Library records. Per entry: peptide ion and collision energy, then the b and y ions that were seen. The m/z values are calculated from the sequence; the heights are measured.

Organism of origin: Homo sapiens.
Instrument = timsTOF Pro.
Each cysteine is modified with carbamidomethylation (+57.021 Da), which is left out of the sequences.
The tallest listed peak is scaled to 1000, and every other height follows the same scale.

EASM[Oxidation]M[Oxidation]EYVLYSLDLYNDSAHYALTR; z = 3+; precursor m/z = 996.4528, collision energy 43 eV
389.251 423 (y3)
416.227 394 (y7++)
435.154 328 (b4)
459.743 380 (y8++)
460.288 628 (y4)
517.257 343 (y9++)
574.278 540 (y10++)
582.190 591 (b5)
623.351 613 (y5)
655.810 438 (y11++)
711.232 577 (b6)
712.352 861 (y12++)
760.410 73 (y6)
769.865 577 (y13++)
826.407 197 (y14++)
831.447 307 (y7)
869.923 409 (y15++)
874.296 380 (b7)
918.479 380 (y8)
951.455 277 (y16++)
973.364 358 (b8)
1007.997 496 (y17++)
1033.506 584 (y9)
1057.531 599 (y18++)
1086.448 314 (b9)
1139.063 1000 (y19++)
1147.549 168 (y10)
1203.584 701 (y20++)
1249.512 299 (b10)
1277.102 409 (y21++)
1310.612 358 (y11)
1429.654 336 (y24++)
1538.723 299 (y13)

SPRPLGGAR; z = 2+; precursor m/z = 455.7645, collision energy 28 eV
341.193 329 (b3)
360.199 594 (y4)
438.246 1000 (b4)
473.283 531 (y5)
551.330 322 (b5)
570.336 762 (y6)
665.373 301 (b7)
736.410 294 (b8)

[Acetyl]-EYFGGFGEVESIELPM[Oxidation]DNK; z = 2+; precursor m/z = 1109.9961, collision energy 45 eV
261.156 297 (y2)
335.124 544 (b2)
376.183 683 (y3)
482.192 307 (b3)
523.218 228 (y4)
596.235 495 (b5)
620.271 1000 (y5)
733.355 792 (y6)
743.304 416 (b6)
800.325 257 (b7)
862.398 515 (y7)
929.368 515 (b8)
975.482 198 (y8)
1028.436 109 (b9)
1062.514 406 (y9)
1157.479 436 (b10)
1191.556 505 (y10)
1244.511 277 (b11)
1290.625 99 (y11)
1476.689 238 (y13)
1486.637 614 (b13)

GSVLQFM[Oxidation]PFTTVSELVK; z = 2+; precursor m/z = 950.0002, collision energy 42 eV
244.129 567 (b3)
357.213 386 (b4)
359.265 504 (y3)
485.272 693 (b5)
488.308 283 (y4)
575.340 708 (y5)
632.340 725 (b6)
674.408 551 (y6)
775.456 622 (y7)
779.376 449 (b7)
876.428 567 (b8)
876.504 181 (y8)
1023.572 165 (y9)
1120.625 1000 (y10)
1124.545 315 (b10)
1267.660 378 (y11)
1414.729 409 (y12)
1542.787 181 (y13)

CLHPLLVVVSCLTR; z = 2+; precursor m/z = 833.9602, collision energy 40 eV
411.181 495 (b3)
549.281 200 (y4)
621.318 555 (b5)
636.313 200 (y5)
734.402 335 (b6)
735.382 145 (y6)
833.470 50 (b7)
834.450 1000 (y7)
933.519 65 (y8)
1046.603 200 (y9)
1256.740 335 (y11)

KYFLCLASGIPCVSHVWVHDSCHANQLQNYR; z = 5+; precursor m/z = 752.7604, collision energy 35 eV
338.182 65 (y2)
356.678 338 (b5++)
439.234 284 (b3)
448.739 353 (b7++)
452.225 647 (y3)
492.255 642 (b8++)
503.757 164 (y8++)
520.765 284 (b9++)
552.318 438 (b4)
572.286 308 (y9++)
577.307 492 (b10++)
580.284 229 (y4)
652.302 124 (y10++)
693.368 428 (y5)
695.818 303 (y11++)
712.349 1000 (b5)
753.331 413 (y12++)
755.383 104 (b13++)
821.426 189 (y6)
821.861 259 (y13++)
825.433 627 (b6)
867.429 114 (b15++)
871.395 687 (y14++)
896.470 189 (b7)
935.469 299 (y7)
964.434 229 (y15++)
983.502 189 (b8)
1006.506 274 (y8)
1010.003 289 (b17++)
1013.969 289 (y16++)
1040.523 667 (b9)
1082.498 378 (y17++)
1126.014 239 (y18++)
1128.066 65 (b19++)
1143.565 293 (y9)
1153.607 239 (b10)
1175.548 368 (y19++)
1255.564 55 (y20++)
1303.596 318 (y10)
1304.090 308 (y21++)
1390.628 274 (y11)

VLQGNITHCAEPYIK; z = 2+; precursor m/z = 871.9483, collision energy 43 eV
423.260 412 (y3)
512.283 265 (b5)
520.313 1000 (y4)
649.356 397 (y5)
720.393 691 (y6)
863.473 294 (b8)
880.423 824 (y7)
1118.530 294 (y9)
1345.657 588 (y11)

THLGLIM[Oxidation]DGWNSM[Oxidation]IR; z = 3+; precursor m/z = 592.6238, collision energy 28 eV
239.114 524 (b2)
288.203 650 (y2)
352.198 680 (b3)
409.219 602 (b4)
435.238 748 (y3)
449.229 806 (b8++)
477.739 699 (b9++)
522.270 379 (y4)
522.303 553 (b5)
570.779 262 (b10++)
635.388 689 (b6)
636.313 1000 (y5)
782.423 243 (b7)
822.393 456 (y6)
879.414 447 (y7)
954.471 223 (b9)

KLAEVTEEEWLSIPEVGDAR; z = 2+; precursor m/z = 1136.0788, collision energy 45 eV
313.223 413 (b3)
418.204 397 (y4)
541.334 504 (b5)
642.382 669 (b6)
646.315 306 (y6)
743.368 1000 (y7)
771.425 182 (b7)
856.452 107 (y8)
900.467 107 (b8)
943.484 446 (y9)
1029.510 636 (b9)
1056.568 83 (y10)
1215.589 314 (b10)
1328.673 190 (b11)